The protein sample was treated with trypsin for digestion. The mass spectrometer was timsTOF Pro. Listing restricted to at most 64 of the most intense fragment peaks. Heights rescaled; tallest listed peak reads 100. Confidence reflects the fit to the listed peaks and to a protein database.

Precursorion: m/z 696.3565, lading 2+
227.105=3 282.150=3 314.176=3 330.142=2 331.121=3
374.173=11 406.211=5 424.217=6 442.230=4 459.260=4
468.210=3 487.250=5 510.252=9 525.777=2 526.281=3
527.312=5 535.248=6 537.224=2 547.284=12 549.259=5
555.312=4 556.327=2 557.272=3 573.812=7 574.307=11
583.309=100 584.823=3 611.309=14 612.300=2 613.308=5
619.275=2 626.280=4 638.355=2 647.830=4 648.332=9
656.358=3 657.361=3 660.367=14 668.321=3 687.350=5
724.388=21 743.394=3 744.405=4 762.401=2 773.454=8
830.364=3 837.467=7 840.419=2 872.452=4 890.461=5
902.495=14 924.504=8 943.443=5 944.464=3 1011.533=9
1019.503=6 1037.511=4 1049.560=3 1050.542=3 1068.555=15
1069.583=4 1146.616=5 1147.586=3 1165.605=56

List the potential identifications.
PEPGSSLLTSFEK, very strong

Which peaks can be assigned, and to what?
b2 227.11 | int. PGSSL 442.23 | b5 468.21 | y4 510.25 | y10-H2O++ 525.78 | y10-H2O++ 13C 526.28 | b6-H2O 537.22 | int. PGSSLL 555.31 | y11-H2O++ 574.31 | y11++ 583.31 | y5 611.31 | y12++ 647.83 | b7 668.32 | parent-H2O++ 687.35 | y6 724.39 | y7 837.47 | y8 924.50 | y9 1011.53 | y10-H2O 1050.54 | y10 1068.56 | y11-H2O 1147.59 | y11 1165.61

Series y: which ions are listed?
y4, y5, y6, y7, y8, y9, y10, y11 and y12.

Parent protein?
Dihydropyrimidinase-related protein 1 (CRMP1, Q14194), residues 110 to 122.

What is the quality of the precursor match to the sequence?
m/z calculated: 696.3563. Resulting error: +0.3 ppm.